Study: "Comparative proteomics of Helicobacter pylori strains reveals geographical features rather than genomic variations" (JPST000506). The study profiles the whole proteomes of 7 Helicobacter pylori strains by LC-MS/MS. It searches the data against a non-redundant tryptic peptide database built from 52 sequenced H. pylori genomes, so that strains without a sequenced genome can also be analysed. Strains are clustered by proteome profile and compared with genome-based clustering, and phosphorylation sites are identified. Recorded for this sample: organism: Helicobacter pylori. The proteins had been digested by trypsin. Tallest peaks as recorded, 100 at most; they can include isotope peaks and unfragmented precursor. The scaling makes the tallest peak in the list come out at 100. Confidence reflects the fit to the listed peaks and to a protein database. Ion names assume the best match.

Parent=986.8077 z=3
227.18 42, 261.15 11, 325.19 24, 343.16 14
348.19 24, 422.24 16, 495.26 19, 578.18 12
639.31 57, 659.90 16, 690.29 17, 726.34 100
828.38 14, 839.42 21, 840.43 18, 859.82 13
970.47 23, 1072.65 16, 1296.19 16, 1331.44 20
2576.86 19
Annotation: 261.15 [y2 +NK]; 348.19 [y3 +S]; 495.26 [y4 +F]; 639.31 [y6 +GS]; 726.34 [y7 +S]; 839.42 [y8 +L]; 970.47 [y9 +M]; 227.18 [b2 +LL]; 343.16 [int(LDN)]; 840.43 [y8 isotope]
Assignment: LLEELDNIANTTSFNGQQMLSGSFSNK (0.90)
Modifications: none; Molecular formula: C126H200N34O46S; Error: -2.2 ppm; Bonds covered: 8 of 26